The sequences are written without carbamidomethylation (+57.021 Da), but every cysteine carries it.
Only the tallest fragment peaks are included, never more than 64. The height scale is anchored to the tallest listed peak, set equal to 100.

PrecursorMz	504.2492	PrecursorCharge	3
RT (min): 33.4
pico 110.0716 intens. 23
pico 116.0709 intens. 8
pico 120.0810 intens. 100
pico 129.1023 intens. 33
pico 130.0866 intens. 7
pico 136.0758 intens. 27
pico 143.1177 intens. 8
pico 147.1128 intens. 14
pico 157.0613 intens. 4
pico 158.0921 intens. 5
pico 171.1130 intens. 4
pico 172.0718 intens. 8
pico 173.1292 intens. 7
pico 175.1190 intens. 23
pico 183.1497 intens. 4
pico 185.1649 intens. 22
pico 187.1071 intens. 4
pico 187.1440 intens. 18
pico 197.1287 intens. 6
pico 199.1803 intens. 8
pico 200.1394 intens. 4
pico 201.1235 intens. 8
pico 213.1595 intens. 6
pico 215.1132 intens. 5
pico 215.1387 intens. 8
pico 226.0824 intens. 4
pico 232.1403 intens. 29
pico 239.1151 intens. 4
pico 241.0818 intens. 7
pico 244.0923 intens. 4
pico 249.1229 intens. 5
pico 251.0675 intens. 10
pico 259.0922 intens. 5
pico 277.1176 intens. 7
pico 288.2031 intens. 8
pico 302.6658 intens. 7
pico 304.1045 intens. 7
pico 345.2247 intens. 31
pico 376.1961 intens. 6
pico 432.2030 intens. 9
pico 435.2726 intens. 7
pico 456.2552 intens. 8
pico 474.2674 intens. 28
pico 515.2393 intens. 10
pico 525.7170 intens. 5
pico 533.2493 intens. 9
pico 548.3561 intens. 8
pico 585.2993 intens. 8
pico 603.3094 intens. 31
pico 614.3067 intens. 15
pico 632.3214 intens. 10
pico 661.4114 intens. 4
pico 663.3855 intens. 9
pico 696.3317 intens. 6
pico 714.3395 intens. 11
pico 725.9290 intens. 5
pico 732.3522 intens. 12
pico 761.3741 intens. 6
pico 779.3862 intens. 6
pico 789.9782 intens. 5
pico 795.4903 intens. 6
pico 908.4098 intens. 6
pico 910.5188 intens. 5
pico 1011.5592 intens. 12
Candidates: {"FFHTVFEEEIGR": "99%"}
Modified residues: none
Calculated monoisotopic mass: 1509.7252 Da
Error: +0.4 ppm
Share of listed intensity explained: 59%
Measured neutral mass: 1509.726 Da
Fragment assignments:
mz,ion
175.1190,y1
232.1403,y2
345.2247,y3
474.2674,y4
603.3094,y5
732.3522,y6
432.2030,b3
533.2493,b4
632.3214,b5
779.3862,b6
158.0921,y1-NH3
215.1132,y2-NH3
456.2552,y4-H2O
585.2993,y5-H2O
714.3395,y6-H2O
515.2393,b4-H2O
614.3067,b5-H2O
761.3741,b6-H2O
143.1177,internal IG-CO
171.1130,internal IG
173.1292,internal TV-CO
201.1235,internal TV
239.1151,internal HT
241.0818,internal EE-H2O
249.1229,internal FE-CO
259.0922,internal EE
277.1176,internal FE
110.0716,imm. H
120.0810,imm. F

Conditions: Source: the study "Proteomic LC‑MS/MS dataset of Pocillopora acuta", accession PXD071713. In terms of species, the sample is from Pocillopora acuta. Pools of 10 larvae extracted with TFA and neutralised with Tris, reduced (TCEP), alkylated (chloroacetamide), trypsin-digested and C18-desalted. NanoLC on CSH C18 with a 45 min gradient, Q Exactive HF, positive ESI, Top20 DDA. Sample conditions: material: whole larvae (pool of 10); time: planula larva. The peptides come from proteins digested with trypsin. For these measurements the instrument was Q Exactive HF and fragmentation was done by HCD.